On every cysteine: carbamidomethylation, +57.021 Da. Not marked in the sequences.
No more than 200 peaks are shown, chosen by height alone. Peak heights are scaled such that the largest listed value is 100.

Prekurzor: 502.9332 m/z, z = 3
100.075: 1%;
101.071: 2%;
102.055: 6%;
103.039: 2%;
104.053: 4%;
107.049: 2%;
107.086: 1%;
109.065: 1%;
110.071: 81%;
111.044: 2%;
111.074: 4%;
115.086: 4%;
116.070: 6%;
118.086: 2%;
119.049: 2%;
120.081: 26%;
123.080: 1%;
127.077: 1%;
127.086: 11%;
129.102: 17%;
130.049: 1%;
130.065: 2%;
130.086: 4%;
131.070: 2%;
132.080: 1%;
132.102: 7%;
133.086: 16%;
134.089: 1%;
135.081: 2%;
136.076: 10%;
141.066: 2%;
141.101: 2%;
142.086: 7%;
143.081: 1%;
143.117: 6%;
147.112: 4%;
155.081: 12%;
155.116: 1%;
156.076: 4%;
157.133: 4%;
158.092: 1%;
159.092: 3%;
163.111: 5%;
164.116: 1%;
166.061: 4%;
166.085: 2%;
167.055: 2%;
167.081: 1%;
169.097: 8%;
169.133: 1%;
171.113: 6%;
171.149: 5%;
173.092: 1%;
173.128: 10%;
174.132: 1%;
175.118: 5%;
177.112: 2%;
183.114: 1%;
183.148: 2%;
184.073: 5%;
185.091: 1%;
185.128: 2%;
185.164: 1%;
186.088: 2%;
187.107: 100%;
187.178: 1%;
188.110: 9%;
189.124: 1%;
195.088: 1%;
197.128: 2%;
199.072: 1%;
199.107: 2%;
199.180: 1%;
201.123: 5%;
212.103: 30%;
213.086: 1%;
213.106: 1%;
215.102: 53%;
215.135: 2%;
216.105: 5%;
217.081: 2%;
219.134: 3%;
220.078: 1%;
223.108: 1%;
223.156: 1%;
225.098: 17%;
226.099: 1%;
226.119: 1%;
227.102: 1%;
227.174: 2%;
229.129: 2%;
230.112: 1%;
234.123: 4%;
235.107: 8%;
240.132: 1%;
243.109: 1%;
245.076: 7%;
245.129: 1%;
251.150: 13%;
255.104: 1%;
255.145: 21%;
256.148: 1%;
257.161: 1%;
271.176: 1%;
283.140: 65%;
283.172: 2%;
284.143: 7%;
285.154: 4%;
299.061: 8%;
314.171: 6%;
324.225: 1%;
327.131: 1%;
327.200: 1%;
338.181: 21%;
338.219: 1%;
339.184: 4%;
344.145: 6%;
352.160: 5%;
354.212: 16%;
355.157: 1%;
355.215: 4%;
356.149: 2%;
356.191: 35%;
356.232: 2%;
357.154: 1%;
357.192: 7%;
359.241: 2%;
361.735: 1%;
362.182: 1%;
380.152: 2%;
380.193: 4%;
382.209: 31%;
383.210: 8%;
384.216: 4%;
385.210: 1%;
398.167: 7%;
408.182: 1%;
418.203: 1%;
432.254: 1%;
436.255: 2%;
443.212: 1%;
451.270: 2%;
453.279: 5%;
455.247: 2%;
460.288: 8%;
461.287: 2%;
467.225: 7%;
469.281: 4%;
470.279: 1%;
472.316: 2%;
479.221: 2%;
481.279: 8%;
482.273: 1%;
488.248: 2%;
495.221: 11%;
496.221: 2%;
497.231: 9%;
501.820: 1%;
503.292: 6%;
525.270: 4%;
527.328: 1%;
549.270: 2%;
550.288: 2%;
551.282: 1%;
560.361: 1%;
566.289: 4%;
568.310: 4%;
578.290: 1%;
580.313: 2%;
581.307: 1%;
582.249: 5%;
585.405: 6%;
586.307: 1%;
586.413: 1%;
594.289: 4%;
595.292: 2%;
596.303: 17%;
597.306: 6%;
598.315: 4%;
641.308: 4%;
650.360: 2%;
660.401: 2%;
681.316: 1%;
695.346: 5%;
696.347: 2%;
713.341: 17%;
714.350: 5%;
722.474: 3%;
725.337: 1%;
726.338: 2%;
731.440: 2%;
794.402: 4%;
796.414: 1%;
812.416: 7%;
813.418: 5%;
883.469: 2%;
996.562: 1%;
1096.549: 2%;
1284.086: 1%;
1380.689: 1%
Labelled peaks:
- 102.06: E immonium
- 110.07: H immonium
- 111.07: H immonium iso1
- 132.10: y1
- 186.09: int. GGA
- 187.11: a2
- 188.11: a2 iso1
- 201.12: y2-H2O
- 212.10: int. PGG
- 213.11: int. PGG iso1
- 215.10: b2
- 216.11: b2 iso1
- 219.13: y2
- 283.14: int. PGGA
- 284.14: int. PGGA iso1
- 285.15: int. GGAV
- 314.17: b3
- 327.20: int. GAVV
- 338.18: y3-H2O
- 339.18: y3-H2O iso1
- 344.15: int. VDE
- 356.19: y3
- 357.19: y3 iso1
- 362.18: int. EIH-H2O
- 380.19: int. EIH
- 382.21: int. PGGAV
- 383.21: int. PGGAV iso1
- 384.22: int. PGGAV iso2
- 385.21: int. AVVD
- 443.21: int. VVDE
- 451.27: y4-H2O
- 467.23: int. EIHS
- 469.28: y4
- 481.28: int. PGGAVV
- 495.22: int. DEIH
- 496.22: int. DEIH iso1
- 525.27: b6
- 568.31: a7
- 578.29: b7-H2O
- 580.31: y5-H2O
- 596.30: b7
- 597.31: b7 iso1
- 598.32: b7 iso2
- 695.35: y6-H2O
- 696.35: y6-H2O iso1
- 713.34: y6
- 714.35: y6 iso1
- 794.40: y7-H2O
- 812.42: y7
- 813.42: y7 iso1
- 1096.55: y11
Call: DVVPGGAVVDEIHSL
Match probability: 99%
Calculated monoisotopic mass: 1505.7726 Da
Bonds covered: 11 of 14
Neutral mass: 1505.778 Da
Residues the ladder does not order: D1-V2, D10-E11

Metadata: The sample material stems from Homo sapiens. HLA-DQ was affinity purified with anti-DQ antibody SPV-L3, and peptides were acid eluted and desalted on C18 tips. Analysis used nano-LC on a PepMap C18 15 cm column with a 45 min gradient, Q Exactive data-dependent MS/MS, and MaxQuant label-free quantification. Recorded for this sample: strain: EBV-transformed B-lymphoblastoid cell line; material: cells; medium: RPMI with 10% fetal calf serum; extract: HLA-DQ bound peptides, anti-DQ affinity purification and acid elution; method: nano-LC C18, Q Exactive data-dependent acquisition, positive mode. The peptide ions were fragmented by HCD.